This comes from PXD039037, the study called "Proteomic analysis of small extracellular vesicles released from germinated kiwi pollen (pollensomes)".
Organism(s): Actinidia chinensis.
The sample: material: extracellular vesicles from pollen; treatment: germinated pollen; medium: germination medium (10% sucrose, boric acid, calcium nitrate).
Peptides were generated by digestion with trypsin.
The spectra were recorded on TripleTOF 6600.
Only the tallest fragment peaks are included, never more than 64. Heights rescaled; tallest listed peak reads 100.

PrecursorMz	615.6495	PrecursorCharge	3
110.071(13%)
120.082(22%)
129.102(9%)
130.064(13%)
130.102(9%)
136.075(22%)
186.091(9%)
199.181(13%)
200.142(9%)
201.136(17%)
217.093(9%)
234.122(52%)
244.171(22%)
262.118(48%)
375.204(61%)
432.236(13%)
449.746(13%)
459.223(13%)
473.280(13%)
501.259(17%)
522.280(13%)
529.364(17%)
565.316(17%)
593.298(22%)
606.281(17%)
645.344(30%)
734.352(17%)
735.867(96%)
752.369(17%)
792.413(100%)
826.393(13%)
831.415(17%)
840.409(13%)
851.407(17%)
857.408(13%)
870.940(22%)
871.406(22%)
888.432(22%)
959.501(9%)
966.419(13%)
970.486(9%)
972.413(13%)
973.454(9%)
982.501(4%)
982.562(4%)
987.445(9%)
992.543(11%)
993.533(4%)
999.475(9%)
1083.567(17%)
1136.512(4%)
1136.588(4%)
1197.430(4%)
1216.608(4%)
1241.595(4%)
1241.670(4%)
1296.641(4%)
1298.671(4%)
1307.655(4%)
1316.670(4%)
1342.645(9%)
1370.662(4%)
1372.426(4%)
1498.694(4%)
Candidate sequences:
1. NFITQSAIVHGLEQC[Carbamidomethyl]K - 0.90
Modified residues: carbamidomethylation on C15
Formula: C80H129N23O25S
Calculated monoisotopic mass: 1843.9251 Da
Mass error: +0.9 ppm
Matched intensity: 46%
Bonds covered: 6 of 15
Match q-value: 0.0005
Source protein: SNF1-related protein kinase regulatory subunit gamma-1-like (CEY00_Acc06312, A0A2R6RFA2)
Location: 253-268
What each peak is:
110.071(13%) = H immonium
120.082(22%) = F immonium
129.102(9%) = y1-H2O
130.064(13%) = none
130.102(9%) = none
136.075(22%) = none
186.091(9%) = none
199.181(13%) = none
200.142(9%) = none
201.136(17%) = none
217.093(9%) = none
234.122(52%) = a2
244.171(22%) = none
262.118(48%) = b2
375.204(61%) = b3
432.236(13%) = none
449.746(13%) = none
459.223(13%) = b4-NH3
473.280(13%) = none
501.259(17%) = none
522.280(13%) = none
529.364(17%) = none
565.316(17%) = none
593.298(22%) = none
606.281(17%) = none
645.344(30%) = none
734.352(17%) = y6
735.867(96%) = y13^2
752.369(17%) = none
792.413(100%) = y14^2
826.393(13%) = none
831.415(17%) = none
840.409(13%) = none
851.407(17%) = none
857.408(13%) = none
870.940(22%) = none
871.406(22%) = y7
888.432(22%) = none
959.501(9%) = none
966.419(13%) = none
970.486(9%) = y8
972.413(13%) = none
973.454(9%) = none
982.501(4%) = none
982.562(4%) = none
987.445(9%) = none
992.543(11%) = none
993.533(4%) = none
999.475(9%) = none
1083.567(17%) = y9
1136.512(4%) = none
1136.588(4%) = y10-H2O
1197.430(4%) = none
1216.608(4%) = none
1241.595(4%) = none
1241.670(4%) = none
1296.641(4%) = none
1298.671(4%) = none
1307.655(4%) = none
1316.670(4%) = none
1342.645(9%) = none
1370.662(4%) = none
1372.426(4%) = none
1498.694(4%) = none